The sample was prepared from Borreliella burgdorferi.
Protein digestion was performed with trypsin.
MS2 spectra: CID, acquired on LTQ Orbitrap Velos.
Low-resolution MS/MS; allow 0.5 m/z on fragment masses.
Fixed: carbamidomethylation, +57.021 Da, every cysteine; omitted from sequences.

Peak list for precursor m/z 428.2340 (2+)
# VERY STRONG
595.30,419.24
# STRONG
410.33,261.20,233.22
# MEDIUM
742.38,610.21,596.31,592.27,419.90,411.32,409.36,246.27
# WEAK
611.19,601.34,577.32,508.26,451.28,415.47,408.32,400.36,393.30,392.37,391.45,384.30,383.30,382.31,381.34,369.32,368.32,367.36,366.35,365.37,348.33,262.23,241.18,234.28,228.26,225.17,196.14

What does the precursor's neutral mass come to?
By the relation M = (m/z − 1.00728) × 2, M is 854.453 Da.

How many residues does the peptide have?
Residues: 7.

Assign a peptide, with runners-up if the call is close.
LFSFDVK
Confidence in the match: probable

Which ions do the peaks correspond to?
233.22 → a2
246.27 → y2
261.20 → b2
348.33 → b3
419.24 → precursor-H2O++
508.26 → y4
592.27 → b5-H2O
595.30 → y5
596.31 → y5 13C
610.21 → b5
611.19 → b5 13C
742.38 → y6

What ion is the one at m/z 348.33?
m/z 348.33 represents b3, namely the first 3 residues (LFS), charge 1+.

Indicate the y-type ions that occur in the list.
y2, y4, y5 and y6.

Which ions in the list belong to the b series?
b2, b3 and b5.